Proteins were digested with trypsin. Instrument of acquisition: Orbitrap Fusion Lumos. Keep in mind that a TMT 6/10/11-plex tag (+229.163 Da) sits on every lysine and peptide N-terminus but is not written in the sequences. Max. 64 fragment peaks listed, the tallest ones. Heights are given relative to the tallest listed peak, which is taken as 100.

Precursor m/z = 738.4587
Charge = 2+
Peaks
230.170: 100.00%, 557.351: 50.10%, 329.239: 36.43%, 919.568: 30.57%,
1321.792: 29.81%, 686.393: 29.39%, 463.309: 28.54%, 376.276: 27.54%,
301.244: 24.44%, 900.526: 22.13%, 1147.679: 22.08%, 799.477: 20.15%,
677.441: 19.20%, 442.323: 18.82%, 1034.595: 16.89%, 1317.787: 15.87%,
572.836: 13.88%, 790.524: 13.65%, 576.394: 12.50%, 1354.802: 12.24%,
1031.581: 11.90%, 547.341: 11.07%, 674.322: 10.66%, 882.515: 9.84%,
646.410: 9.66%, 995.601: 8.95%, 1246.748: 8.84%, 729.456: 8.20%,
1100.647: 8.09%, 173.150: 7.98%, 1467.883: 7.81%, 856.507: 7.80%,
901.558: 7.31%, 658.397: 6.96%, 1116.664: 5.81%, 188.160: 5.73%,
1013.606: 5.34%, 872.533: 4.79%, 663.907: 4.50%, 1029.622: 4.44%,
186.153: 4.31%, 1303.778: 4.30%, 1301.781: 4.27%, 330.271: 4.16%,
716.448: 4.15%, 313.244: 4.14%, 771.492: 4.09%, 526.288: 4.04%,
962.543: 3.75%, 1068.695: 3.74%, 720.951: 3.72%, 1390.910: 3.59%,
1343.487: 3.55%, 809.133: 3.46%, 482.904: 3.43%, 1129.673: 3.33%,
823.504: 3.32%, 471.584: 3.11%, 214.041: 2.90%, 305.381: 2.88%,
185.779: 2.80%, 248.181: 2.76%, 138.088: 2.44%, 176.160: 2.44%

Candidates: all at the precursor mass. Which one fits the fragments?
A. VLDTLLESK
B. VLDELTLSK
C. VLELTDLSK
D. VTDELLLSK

It is B, VLDELTLSK. Matched b and y ions by option: 12 for A, 16 for B, 10 for C and 8 for D.

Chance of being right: 0.99
Marked peaks: 230.170 whole tag, 301.244 a1, 329.239 b1, 376.276 y1, 442.323 b2, 463.309 y2, 557.351 b3, 576.394 y3, 658.397 a4, 677.441 y4, 686.393 b4, 729.456 p-H2O++, 790.524 y5, 799.477 b5, 872.533 a6, 882.515 b6-H2O, 900.526 b6, 901.558 y6-H2O, 919.568 y6, 995.601 b7-H2O, 1013.606 b7, 1034.595 y7, 1100.647 b8, 1129.673 y8-H2O, 1147.679 y8